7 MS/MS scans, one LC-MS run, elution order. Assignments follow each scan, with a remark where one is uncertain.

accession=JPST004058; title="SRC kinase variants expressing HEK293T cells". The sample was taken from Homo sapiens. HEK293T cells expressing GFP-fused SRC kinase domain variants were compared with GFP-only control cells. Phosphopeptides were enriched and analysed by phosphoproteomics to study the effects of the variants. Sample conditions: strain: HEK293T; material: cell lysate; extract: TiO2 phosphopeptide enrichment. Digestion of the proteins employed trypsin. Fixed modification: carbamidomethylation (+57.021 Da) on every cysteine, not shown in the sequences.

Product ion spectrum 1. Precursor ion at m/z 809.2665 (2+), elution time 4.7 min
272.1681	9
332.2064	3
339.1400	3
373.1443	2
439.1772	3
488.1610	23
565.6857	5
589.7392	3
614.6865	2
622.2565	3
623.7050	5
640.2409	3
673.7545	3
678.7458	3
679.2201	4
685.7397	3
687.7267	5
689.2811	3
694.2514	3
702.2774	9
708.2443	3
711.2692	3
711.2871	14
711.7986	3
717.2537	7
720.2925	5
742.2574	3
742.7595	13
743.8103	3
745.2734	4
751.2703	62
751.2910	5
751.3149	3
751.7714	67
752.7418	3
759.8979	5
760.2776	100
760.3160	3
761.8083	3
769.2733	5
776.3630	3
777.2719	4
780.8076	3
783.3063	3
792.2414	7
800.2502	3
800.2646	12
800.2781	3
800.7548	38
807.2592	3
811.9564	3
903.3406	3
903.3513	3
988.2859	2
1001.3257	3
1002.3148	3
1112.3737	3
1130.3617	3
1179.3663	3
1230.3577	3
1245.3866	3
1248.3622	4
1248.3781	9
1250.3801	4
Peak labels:
- 272.1681: y2
- 439.1772: y3
- 640.2409: y5
- 807.2592: y6
- 1001.3257: y8
- 1130.3617: y9
- 565.6857: y9++
- 1245.3866: y10
- 687.7267: y11++
- 488.1610: b4
- 1179.3663: b10
- 903.3513: y8-H3PO4
- 1112.3737: y9-H2O
- 614.6865: y10-NH3++
- 679.2201: y11-NH3++
- 1248.3781: b11-H3PO4
- 760.2776: precursor-H3PO4++
- 800.2646: precursor-H2O++
- 800.7548: precursor-NH3++
Best candidate: NEEDEGHS(+79.97)NSS(+79.97)PR
Est. probability: 0.90
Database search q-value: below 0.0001
Protein's organism: Homo sapiens

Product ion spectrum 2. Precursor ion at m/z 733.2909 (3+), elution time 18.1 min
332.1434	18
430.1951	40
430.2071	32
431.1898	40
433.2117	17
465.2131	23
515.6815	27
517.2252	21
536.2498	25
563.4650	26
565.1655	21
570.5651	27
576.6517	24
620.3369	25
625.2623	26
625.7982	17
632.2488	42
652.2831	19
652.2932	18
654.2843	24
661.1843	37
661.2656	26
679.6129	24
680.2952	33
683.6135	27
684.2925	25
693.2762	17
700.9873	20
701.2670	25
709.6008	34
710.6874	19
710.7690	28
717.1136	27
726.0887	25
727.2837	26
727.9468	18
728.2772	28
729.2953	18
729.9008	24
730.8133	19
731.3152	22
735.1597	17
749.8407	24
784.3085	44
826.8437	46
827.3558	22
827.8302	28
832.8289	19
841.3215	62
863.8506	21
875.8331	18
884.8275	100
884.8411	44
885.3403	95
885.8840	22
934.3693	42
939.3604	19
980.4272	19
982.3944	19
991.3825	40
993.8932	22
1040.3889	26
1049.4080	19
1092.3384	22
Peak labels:
- 841.3215: y14++
- 884.8411: y15++
- 934.3693: y16++
- 991.3825: y17++
- 661.2656: y17+++
- 430.1951: b4
- 517.2252: b5
- 632.2488: b6
- 701.2670: y12-H2O++
- 875.8331: y15-H2O++
- 982.3944: y17-H2O++
- 1040.3889: y18-NH3++
- 727.2837: precursor-H2O+++
Best candidate: TDNVSDFSESSDS(+79.97)ENSNKR
Est. probability: 0.25
Other contenders: TDNVSDFSESSDSENS(+79.97)NKR (0.25); TDNVSDFSES(+79.97)SDSENSNKR (0.15); TDNVSDFSESS(+79.97)DSENSNKR (0.15)

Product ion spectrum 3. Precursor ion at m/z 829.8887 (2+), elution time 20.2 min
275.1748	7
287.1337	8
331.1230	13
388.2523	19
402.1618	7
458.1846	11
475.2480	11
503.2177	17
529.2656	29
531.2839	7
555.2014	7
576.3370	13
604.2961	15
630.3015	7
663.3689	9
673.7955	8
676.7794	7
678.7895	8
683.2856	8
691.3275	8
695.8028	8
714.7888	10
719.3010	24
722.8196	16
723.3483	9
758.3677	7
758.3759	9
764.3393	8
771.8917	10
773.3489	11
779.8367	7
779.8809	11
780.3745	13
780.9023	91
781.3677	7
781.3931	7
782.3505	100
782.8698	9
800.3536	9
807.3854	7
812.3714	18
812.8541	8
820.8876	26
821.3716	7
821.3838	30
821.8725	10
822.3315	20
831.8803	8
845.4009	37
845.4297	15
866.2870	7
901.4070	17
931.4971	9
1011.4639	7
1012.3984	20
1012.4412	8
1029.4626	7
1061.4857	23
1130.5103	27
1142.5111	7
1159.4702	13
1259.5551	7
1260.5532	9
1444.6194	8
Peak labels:
- 275.1748: y2
- 388.2523: y3
- 576.3370: y5
- 663.3689: y6
- 901.4070: y8
- 1029.4626: y9
- 1130.5103: y10
- 1259.5551: y11
- 1444.6194: y13
- 722.8196: y13++
- 773.3489: y14++
- 529.2656: b5
- 630.3015: b6
- 758.3677: b7
- 931.4971: y9-H3PO4
- 1011.4639: y9-H2O
- 1012.4412: y9-NH3
- 678.7895: y12-NH3++
- 764.3393: y14-H2O++
- 780.9023: precursor-H3PO4++
- 820.8876: precursor-H2O++
- 821.3716: precursor-NH3++
- 287.1337: int. TAN
- 821.3838: precursor-H2O++ iso1
- 821.8725: precursor-NH3++ iso1
- 1260.5532: y11 iso1
Best candidate: LTANETQS(+79.97)ASSTLQK
Est. probability: 0.80
Other contenders: LTANETQSAS(+79.97)STLQK (0.20)
Protein's organism: Homo sapiens

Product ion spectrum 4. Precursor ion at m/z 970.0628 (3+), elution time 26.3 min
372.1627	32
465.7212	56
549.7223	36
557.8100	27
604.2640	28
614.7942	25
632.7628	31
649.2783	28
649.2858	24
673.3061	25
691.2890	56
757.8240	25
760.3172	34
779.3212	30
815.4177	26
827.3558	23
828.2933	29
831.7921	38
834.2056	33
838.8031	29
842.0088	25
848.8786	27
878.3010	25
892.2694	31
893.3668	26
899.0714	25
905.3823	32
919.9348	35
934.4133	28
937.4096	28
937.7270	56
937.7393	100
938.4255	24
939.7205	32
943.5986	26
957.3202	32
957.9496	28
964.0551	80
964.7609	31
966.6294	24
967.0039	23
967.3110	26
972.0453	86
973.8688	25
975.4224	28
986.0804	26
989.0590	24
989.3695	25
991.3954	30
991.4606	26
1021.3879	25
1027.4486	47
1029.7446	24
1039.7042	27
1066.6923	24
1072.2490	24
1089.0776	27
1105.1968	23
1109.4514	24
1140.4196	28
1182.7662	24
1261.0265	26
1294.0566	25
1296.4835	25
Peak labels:
- 465.7212: y8++
- 649.2858: y11++
- 1109.4514: y19++
- 604.2640: b6
- 691.2890: b7
- 760.3172: b8-H3PO4
- 937.4096: precursor-H3PO4+++
- 964.0551: precursor-H2O+++
Best candidate: VDSSTNSS(+79.97)PSPQQSESLS(+79.97)PAHTSDFR
Est. probability: 0.10
Other contenders: VDSSTNSSPS(+79.97)PQQSESLS(+79.97)PAHTSDFR (0.10); VDSSTNSSPSPQQS(+79.97)ESLS(+79.97)PAHTSDFR (0.05); VDSSTNSS(+79.97)PSPQQSES(+79.97)LSPAHTSDFR (0.05)

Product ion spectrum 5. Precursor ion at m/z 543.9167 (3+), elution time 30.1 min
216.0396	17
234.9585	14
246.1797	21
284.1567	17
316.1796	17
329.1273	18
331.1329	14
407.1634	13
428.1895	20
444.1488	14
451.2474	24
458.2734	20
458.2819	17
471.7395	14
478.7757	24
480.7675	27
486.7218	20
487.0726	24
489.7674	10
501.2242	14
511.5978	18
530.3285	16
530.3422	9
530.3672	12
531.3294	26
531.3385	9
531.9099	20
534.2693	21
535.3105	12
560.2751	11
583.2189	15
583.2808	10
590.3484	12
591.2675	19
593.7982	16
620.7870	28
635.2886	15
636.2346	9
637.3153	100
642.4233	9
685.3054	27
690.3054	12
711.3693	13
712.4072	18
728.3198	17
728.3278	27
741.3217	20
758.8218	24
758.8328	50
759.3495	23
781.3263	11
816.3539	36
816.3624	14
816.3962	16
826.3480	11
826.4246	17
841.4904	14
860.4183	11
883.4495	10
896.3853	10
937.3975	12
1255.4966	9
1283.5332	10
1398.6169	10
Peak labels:
- 816.3539: y6
- 486.7218: y7++
- 593.7982: y9++
- 637.3153: y10++
- 758.8328: y11++
- 444.1488: b3
- 534.2693: y8-H2O++
- 329.1273: a2
- 458.2734: int. STIR
- 583.2189: int. PY(+79.97)LE
Best candidate: LY(+79.97)STIRPY(+79.97)LESK
Est. probability: 0.85
Other contenders: LY(+79.97)STIRPYLES(+79.97)K (0.05)
Protein's organism: Homo sapiens

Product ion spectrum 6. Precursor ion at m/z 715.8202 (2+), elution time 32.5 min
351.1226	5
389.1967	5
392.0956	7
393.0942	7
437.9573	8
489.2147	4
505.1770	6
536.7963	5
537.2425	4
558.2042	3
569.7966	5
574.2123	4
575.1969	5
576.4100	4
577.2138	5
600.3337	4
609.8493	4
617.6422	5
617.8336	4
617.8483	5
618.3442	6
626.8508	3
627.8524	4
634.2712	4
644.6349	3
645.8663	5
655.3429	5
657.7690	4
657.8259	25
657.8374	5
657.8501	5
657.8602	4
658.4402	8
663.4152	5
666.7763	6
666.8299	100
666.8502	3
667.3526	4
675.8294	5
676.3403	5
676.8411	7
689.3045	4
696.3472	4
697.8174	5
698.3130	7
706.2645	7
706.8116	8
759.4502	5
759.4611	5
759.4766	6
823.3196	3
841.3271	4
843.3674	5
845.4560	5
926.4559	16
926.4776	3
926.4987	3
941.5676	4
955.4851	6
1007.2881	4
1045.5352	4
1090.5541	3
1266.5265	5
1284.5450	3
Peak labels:
- 759.4611: y7
- 926.4559: y8
- 392.0956: b3
- 505.1770: b4
- 941.5676: y9-H3PO4
- 537.2425: b10-H3PO4++
- 577.2138: b10-H2O++
- 1266.5265: b11-H2O
- 666.8299: precursor-H3PO4++
- 706.8116: precursor-H2O++
Best candidate: HS(+79.97)SIS(+79.97)PSTLTLK
Est. probability: 0.60
Other contenders: HSS(+79.97)IS(+79.97)PSTLTLK (0.25)
Protein's organism: Homo sapiens

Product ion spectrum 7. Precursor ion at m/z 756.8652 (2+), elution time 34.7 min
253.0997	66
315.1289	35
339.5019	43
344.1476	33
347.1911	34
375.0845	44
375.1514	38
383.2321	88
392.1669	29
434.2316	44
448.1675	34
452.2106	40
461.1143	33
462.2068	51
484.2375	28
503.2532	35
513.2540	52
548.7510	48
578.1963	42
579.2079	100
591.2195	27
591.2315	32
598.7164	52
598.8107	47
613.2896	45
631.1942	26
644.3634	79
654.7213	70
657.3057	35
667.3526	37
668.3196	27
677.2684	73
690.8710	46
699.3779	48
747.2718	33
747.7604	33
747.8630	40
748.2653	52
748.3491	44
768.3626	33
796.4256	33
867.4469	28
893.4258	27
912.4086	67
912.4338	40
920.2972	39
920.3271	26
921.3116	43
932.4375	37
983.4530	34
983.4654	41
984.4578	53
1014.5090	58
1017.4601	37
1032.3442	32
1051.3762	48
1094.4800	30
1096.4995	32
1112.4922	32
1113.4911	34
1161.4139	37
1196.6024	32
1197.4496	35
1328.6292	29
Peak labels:
- 347.1911: y3
- 434.2316: y4
- 644.3634: y6
- 912.4086: y8
- 983.4530: y9
- 1112.4922: y10
- 613.2896: y11++
- 1014.5090: y10-H3PO4
- 1094.4800: y10-H2O
- 383.2321: b4-H2O
- 747.8630: precursor-H2O++
- 748.3491: precursor-NH3++
- 1113.4911: y10 iso1
Best candidate: SLSLEATS(+79.97)PLSAEK
Est. probability: 0.85
Other contenders: SLSLEAT(+79.97)SPLSAEK (0.15)
Protein's organism: Homo sapiens